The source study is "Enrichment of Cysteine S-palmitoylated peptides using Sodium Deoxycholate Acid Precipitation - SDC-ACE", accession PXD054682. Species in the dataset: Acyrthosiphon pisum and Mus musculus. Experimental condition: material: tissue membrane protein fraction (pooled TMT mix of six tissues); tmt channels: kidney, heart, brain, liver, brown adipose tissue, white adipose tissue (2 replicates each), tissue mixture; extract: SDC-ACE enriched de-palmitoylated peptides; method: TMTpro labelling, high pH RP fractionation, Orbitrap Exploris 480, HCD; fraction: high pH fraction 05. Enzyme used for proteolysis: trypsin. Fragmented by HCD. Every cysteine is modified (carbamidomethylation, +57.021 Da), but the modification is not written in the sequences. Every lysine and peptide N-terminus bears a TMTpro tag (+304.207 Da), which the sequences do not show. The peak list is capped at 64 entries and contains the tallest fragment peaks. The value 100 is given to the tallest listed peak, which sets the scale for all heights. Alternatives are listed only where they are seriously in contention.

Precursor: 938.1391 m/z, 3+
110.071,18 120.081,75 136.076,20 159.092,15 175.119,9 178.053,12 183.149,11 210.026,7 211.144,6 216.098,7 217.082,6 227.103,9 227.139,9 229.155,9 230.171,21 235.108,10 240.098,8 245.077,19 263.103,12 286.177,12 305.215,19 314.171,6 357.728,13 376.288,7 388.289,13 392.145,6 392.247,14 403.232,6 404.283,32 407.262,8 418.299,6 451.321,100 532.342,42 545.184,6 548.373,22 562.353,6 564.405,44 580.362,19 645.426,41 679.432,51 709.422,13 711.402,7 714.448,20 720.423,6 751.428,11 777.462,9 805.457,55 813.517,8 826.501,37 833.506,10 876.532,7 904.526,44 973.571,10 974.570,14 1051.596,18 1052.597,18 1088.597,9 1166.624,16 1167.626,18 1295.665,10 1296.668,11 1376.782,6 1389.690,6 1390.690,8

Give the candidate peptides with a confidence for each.
VQLCVFDEQGDEDFFDLK 0.99

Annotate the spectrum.
120.081 F immonium
217.082 DE-CO internal
235.108 FD-CO internal
245.077 DE internal
263.103 FD internal
305.215 cleaved tag
376.288 a1
392.145 FDE internal
404.283 b1
451.321 y1
532.342 b2
564.405 y2
645.426 b3
679.432 y3
777.462 a4
805.457 b4
826.501 y4
876.532 a5
904.526 b5
973.571 y5
1051.596 b6
1052.597 b6 isotope
1088.597 y6
1166.624 b7
1167.626 b7 isotope
1295.665 b8
1296.668 b8 isotope
1389.690 y9
1390.690 y9 isotope

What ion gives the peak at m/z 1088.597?
The ion at m/z 1088.597 is y6, corresponding to the last 6 residues (DFFDLK), charge 1+.

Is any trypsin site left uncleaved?
Zero missed sites.

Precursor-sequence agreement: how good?
The expected m/z is 938.1380, making the error +1.1 ppm.